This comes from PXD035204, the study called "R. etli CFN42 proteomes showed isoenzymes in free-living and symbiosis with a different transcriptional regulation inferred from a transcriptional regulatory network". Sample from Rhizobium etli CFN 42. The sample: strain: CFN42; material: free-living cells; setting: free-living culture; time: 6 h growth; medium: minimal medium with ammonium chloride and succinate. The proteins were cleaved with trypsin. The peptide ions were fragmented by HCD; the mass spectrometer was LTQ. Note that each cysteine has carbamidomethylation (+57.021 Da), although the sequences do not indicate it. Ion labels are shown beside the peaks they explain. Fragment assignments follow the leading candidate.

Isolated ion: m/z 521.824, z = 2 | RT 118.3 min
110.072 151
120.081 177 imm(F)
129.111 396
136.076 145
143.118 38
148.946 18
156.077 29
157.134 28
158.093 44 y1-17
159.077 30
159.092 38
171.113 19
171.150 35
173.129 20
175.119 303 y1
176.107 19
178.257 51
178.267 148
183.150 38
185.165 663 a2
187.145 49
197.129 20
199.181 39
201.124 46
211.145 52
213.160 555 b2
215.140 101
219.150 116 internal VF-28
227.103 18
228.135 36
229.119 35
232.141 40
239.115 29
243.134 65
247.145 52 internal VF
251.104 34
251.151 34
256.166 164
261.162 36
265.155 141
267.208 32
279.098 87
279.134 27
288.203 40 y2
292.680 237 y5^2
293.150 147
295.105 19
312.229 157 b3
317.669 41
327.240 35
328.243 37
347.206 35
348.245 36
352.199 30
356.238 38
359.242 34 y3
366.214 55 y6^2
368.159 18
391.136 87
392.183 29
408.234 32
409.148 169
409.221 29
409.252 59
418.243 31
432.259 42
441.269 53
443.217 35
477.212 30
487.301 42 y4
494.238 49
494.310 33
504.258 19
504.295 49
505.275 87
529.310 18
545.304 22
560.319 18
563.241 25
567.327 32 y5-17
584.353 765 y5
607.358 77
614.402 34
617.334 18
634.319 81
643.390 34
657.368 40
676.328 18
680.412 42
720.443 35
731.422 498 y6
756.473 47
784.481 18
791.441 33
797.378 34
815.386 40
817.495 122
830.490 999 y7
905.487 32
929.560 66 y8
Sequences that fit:
1. LVVFPQAIR: very high
Modified residues: none
Backbone bonds with an ion: 8 of 8
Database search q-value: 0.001
From protein: Amino acid ABC transporter, permease protein (RHE_CH03964, Q2K377)
Location: 187-195
Observed mass: 1041.633 Da